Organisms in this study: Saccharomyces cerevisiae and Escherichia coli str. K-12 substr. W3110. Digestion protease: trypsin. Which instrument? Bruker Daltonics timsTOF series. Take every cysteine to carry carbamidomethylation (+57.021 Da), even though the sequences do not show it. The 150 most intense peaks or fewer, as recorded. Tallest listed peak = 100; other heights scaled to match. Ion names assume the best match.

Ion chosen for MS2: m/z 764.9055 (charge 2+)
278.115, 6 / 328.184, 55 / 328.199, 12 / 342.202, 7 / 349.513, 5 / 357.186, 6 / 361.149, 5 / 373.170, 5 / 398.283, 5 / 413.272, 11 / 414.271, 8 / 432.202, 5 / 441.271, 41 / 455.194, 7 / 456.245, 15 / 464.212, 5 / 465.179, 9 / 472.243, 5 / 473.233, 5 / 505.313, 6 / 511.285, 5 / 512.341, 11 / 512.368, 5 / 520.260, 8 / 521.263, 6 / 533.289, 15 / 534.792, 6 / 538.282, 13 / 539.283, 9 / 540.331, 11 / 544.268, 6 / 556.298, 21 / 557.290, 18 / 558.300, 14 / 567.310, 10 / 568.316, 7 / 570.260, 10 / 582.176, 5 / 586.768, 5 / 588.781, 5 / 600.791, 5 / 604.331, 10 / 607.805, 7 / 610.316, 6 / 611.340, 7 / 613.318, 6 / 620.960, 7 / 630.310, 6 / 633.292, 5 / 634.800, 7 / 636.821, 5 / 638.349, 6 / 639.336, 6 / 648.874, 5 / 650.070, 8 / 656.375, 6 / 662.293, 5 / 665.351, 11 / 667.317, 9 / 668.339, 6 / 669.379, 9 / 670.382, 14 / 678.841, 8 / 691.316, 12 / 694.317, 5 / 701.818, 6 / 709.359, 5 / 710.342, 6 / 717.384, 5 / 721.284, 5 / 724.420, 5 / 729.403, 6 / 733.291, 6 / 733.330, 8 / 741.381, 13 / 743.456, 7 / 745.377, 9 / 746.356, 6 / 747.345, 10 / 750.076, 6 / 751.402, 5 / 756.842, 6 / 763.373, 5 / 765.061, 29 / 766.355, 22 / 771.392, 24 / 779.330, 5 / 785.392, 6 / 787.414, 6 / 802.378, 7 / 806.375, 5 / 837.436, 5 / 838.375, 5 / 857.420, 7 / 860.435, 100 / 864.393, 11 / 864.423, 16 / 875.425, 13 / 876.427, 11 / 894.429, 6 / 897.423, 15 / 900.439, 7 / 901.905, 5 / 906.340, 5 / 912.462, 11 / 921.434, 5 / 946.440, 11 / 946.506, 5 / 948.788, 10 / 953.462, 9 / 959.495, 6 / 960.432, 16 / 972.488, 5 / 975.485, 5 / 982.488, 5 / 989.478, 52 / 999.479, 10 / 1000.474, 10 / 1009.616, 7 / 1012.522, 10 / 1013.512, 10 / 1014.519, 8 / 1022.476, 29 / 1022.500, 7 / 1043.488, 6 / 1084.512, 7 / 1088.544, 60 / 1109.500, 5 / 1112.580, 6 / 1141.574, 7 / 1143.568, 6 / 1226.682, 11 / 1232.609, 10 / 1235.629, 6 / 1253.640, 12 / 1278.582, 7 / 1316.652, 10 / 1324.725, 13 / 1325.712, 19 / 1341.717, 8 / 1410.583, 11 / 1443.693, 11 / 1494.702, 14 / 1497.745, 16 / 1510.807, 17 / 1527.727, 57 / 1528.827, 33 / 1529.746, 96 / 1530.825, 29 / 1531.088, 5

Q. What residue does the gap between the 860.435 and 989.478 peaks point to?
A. The spacing comes out at 129.043. That corresponds to glutamate (E), residue mass 129.043.

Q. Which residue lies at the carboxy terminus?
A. It is alanine (A).

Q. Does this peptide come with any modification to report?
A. No, nothing to report.

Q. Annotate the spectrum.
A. [(328.18, "b_3"), (342.20, "int IVE"), (413.27, "a_4"), (441.27, "b_4"), (456.25, "int PTEK"), (512.34, "a_5"), (533.29, "y_5"), (540.33, "b_5"), (557.29, "int PTEKT"), (604.33, "b_11-18^2+"), (669.38, "b_6"), (745.38, "y_7-18"), (746.36, "y_7-17"), (860.44, "y_8"), (989.48, "y_9"), (1088.54, "y_10"), (1316.65, "y_12"), (1324.73, "b_12")]

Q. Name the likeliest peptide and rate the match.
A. {"LVDIVEPTEKTVDA": "near certain, 99%"}

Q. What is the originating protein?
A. Small ribosomal subunit protein uS10 (rpsJ, P0A7R7, Escherichia coli), residues 73 to 86.